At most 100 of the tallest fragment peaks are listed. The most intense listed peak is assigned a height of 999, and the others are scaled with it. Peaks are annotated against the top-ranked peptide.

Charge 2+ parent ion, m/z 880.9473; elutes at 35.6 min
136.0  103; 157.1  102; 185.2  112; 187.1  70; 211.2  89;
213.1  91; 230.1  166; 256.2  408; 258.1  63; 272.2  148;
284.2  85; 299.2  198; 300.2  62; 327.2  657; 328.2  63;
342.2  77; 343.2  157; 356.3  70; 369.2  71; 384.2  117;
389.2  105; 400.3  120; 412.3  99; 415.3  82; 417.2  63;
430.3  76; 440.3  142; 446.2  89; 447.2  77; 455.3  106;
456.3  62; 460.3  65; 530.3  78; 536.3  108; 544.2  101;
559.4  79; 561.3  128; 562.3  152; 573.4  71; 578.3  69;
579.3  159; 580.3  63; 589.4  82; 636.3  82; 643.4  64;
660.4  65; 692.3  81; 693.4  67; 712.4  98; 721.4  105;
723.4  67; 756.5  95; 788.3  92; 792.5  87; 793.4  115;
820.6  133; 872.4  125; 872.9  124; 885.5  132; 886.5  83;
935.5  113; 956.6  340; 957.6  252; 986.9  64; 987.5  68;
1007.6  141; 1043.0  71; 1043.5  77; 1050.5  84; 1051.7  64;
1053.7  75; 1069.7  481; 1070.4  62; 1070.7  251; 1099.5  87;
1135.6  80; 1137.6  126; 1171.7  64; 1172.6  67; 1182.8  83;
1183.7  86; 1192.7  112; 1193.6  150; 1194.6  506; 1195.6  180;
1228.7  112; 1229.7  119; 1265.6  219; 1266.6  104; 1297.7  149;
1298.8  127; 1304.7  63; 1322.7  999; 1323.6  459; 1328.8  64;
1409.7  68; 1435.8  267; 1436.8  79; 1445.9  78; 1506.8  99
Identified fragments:
y2: 272.2
y3: 400.3
y6: 756.5
y7: 885.5
y8: 956.6
y9: 1069.7
y10: 1182.8
y11: 1297.7
b2: 230.1
b5: 579.3
b6: 692.3
y1-H2O: 157.1
b2-NH3: 213.1
b3-H2O: 299.2
b4-H2O: 446.2
b5-H2O: 561.3
b5-NH3: 562.3
b7-NH3: 788.3
b9-H2O: 987.5
b5 isotope: 580.3
y7 isotope: 886.5
y8 isotope: 957.6
y11 isotope: 1298.8
Call: NDSFDILAENLEKPR
Posterior probability: 0.99
Modifications: none
Elemental formula: C76H121N21O27
Theoretical neutral mass: 1759.8741 Da
Matched intensity: 25%
Cleavages seen: 9 of 14
Protein: Glucose sorbosone dehydrogenase (Nmar_1561, A9A5X9)
Residues: 39-53
Observed mass: 1759.880 Da

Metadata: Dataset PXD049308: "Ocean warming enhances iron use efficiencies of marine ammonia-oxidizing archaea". The sample was obtained from Nitrosopumilus maritimus SCM1. Sample conditions: strain: SCM1; material: whole cells; medium: trace metal clean medium with 1 mM ammonia. The digesting enzyme was trypsin. Mass spectrometer used: Orbitrap Fusion. Low-resolution MS/MS; allow 0.5 m/z on fragment masses.